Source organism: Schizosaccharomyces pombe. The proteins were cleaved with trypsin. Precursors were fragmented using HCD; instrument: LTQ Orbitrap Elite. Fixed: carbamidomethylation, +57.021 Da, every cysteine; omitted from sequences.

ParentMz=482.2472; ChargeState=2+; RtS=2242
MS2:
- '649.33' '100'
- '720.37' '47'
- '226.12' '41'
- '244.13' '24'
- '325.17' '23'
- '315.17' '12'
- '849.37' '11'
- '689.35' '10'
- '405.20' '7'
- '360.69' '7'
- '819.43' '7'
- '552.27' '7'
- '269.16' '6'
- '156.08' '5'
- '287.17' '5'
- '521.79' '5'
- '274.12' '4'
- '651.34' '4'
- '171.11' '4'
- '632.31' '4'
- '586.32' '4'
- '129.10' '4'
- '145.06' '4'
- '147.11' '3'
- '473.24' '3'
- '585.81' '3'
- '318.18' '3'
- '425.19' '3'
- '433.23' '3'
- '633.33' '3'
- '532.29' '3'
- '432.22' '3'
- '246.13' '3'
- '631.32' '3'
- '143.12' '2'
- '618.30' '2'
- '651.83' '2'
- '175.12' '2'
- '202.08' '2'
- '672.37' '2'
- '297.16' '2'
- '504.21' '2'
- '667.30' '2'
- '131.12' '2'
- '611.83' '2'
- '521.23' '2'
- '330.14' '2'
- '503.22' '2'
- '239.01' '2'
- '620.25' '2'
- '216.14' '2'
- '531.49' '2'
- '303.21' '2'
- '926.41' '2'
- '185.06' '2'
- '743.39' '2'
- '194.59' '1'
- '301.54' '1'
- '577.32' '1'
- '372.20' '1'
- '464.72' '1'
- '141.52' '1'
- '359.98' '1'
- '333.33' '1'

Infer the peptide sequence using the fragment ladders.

Precursor (2+) at m/z 482.2472: neutral mass 962.480 Da.

y ladder as read from the C-terminus, with water plus a proton (19.018) as the base:
y1 147.11: +128.09 = K
y3 318.18: +171.07 = a gap (could be G + N, in either order)
y4 405.20: +87.02 = S
y5 552.27: +147.07 = F
y6 649.33: +97.06 = P
y7 720.37: +71.04 = A
y8 819.43: +99.06 = V
From: last y ion; to: whole peptide (MH+); difference: 144.06 = a gap (could be G + S, in either order)

b ladder as read from the N-terminus, with a proton (1.007) as the base:
b2 145.06: +144.05 = a gap (could be G + S, in either order)
b3 244.13: +99.07 = V
b4 315.17: +71.04 = A

Result: [144.05]VAPFS[171.07]K, incomplete where a mass is shown.

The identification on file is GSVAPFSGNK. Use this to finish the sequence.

The gap of 144.05 is GS, calculated 144.053.
The gap of 171.07 is GN, calculated 171.064.
The peptide's calculated mass is 962.482 Da.

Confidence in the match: very strong, 99%
Peak identities:
129.10  y1-H2O
143.12  int VA-CO
145.06  b2
147.11  y1
171.11  int VA
216.14  a3
226.12  b3-H2O
244.13  b3
287.17  a4
297.16  b4-H2O
315.17  b4
318.18  y3
325.17  y6²⁺
360.69  y7²⁺
405.20  y4
473.24  precursor-H2O²⁺
503.22  int PFSGN
552.27  y5
631.32  y6-H2O
632.31  y6-NH3
649.33  y6
720.37  y7
819.43  y8